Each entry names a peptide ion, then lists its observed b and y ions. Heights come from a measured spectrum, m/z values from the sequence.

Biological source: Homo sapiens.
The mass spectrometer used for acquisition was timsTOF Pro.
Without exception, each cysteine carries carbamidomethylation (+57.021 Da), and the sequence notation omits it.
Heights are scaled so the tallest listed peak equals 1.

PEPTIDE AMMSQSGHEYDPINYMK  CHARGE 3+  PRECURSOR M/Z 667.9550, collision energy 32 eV
278.153(0.825) <y2>
334.125(0.599) <b3>
441.217(0.817) <y3>
549.216(0.730) <b5>
555.260(0.839) <y4>
655.298(0.606) <y10^2+>
667.761(0.701) <b12^2+>
668.344(0.562) <y5>
727.324(0.671) <y12^2+>
765.396(0.584) <y6>
791.354(0.489) <y13^2+>
834.870(0.927) <y14^2+>
880.423(0.234) <y7>
900.390(1.000) <y15^2+>
965.910(0.307) <y16^2+>
1043.487(0.715) <y8>
1172.529(0.153) <y9>
1309.588(0.489) <y10>

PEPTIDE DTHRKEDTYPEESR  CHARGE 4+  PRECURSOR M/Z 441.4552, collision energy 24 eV
262.151(0.470) <y2>
309.148(0.486) <y5^2+>
354.141(0.365) <b3>
384.193(0.635) <b6^2+>
391.194(0.370) <y3>
492.231(1.000) <b8^2+>
520.236(0.442) <y4>
573.762(0.458) <b9^2+>
617.289(0.458) <y5>
767.379(0.437) <b6>
882.406(0.232) <b7>

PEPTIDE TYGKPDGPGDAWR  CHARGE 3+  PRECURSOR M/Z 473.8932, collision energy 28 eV
432.235(0.355) <y3>
485.723(0.959) <y9^2+>
547.262(0.306) <y4>
547.287(0.363) <b5>
549.770(1.000) <y10^2+>
604.284(0.613) <y5>
659.812(0.319) <y12^2+>
701.337(0.210) <y6>
758.358(0.323) <y7>
873.385(0.524) <y8>
873.410(0.141) <b9>
970.438(0.621) <y9>

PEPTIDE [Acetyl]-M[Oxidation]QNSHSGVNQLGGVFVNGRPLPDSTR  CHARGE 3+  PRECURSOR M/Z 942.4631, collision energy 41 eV
363.199(1.000) <y3>
478.226(0.197) <y4>
499.773(0.226) <y9^2+>
519.187(0.191) <b4>
556.794(0.292) <y10^2+>
575.278(0.389) <y5>
656.246(0.292) <b5>
679.862(0.380) <y12^2+>
688.362(0.243) <y6>
734.336(0.146) <b14^2+>
743.278(0.189) <b6>
785.415(0.240) <y7>
786.418(0.166) <y15^2+>
842.960(0.246) <y16^2+>
899.368(0.131) <b8>
906.989(0.194) <y17^2+>
964.011(0.269) <y18^2+>
1013.411(0.117) <b9>
1042.056(0.263) <y20^2+>
1085.572(0.531) <y21^2+>
1141.469(0.209) <b10>
1154.101(0.160) <y22^2+>
1232.095(0.083) <b23^2+>
1254.553(0.120) <b11>
1467.665(0.200) <b14>

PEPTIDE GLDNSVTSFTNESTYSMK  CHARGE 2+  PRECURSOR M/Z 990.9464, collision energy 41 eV
400.183(1.000) <b4>
528.249(0.927) <y4>
586.283(0.594) <b6>
716.328(0.510) <y6>
774.363(0.448) <b8>
845.371(0.323) <y7>
959.414(0.302) <y8>
1060.462(0.292) <y9>
1136.522(0.802) <b11>
1294.562(0.333) <y11>
1395.610(0.510) <y12>

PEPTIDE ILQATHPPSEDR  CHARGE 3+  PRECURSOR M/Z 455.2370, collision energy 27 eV
290.146(0.223) <y2>
302.140(0.594) <y5^2+>
350.667(0.452) <y6^2+>
419.188(0.244) <y3>
419.196(0.568) <y7^2+>
505.239(0.173) <y9^2+>
506.221(0.305) <y4>
603.273(0.381) <y5>
625.810(0.462) <y11^2+>
700.326(1.000) <y6>
837.385(0.411) <y7>
1009.470(0.203) <y9>

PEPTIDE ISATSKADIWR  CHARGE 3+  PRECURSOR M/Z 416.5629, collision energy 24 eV
438.240(1.000) <y7^2+>
488.764(0.468) <y8^2+>
524.283(0.587) <y9^2+>
567.799(0.679) <y10^2+>
875.473(0.798) <y7>

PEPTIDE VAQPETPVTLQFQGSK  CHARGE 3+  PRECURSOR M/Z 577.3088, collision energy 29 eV
291.166(0.658) <y3>
299.171(0.462) <b3>
396.224(0.601) <b4>
419.225(0.513) <y4>
525.267(0.456) <b5>
552.806(0.816) <y10^2+>
566.293(0.316) <y5>
603.330(0.475) <y11^2+>
626.314(0.823) <b6>
694.352(1.000) <y6>
723.367(0.696) <b7>
807.436(0.576) <y7>
822.436(0.399) <b8>
908.484(0.203) <y8>
923.483(0.253) <b9>

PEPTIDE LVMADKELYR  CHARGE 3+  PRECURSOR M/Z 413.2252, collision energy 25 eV
338.182(0.205) <y2>
354.706(0.253) <y5^2+>
412.219(0.305) <y6^2+>
447.738(0.332) <y7^2+>
451.266(0.401) <y3>
513.258(1.000) <y8^2+>
532.278(0.271) <b9^2+>
562.792(0.349) <y9^2+>
580.309(0.654) <y4>
708.404(0.349) <y5>
823.431(0.205) <y6>
894.468(0.353) <y7>
1025.508(0.185) <y8>

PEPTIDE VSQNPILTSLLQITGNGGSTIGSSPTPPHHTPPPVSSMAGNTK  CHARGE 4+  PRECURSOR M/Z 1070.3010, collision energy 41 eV
248.160(0.403) <y2>
315.166(0.741) <b3>
429.209(0.647) <b4>
490.262(0.806) <y5>
526.262(0.475) <b5>
593.300(0.525) <y12^2+>
639.346(0.331) <b6>
752.430(1.000) <b7>
829.409(0.640) <y16^2+>
853.478(0.453) <b8>
877.936(0.568) <y17^2+>
976.986(0.684) <y19^2+>
991.488(0.331) <y10>
1020.502(0.137) <y20^2+>
1053.594(0.158) <b10>
1064.018(0.518) <y21^2+>
1092.529(0.640) <y22^2+>
1166.678(0.137) <b11>
1185.593(0.338) <y12>
1199.595(0.324) <y24^2+>
1271.621(0.432) <y26^2+>
1286.641(0.410) <y13>
1407.821(0.425) <b13>
1428.249(0.425) <b29^2+>
1436.188(0.532) <y30^2+>

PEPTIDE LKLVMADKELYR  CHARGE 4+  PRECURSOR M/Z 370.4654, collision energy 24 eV
242.186(0.832) <b2>
386.225(0.869) <b7^2+>
447.738(1.000) <y7^2+>
451.266(0.691) <y3>
580.309(0.224) <y4>
708.404(0.551) <y5>
823.431(0.458) <y6>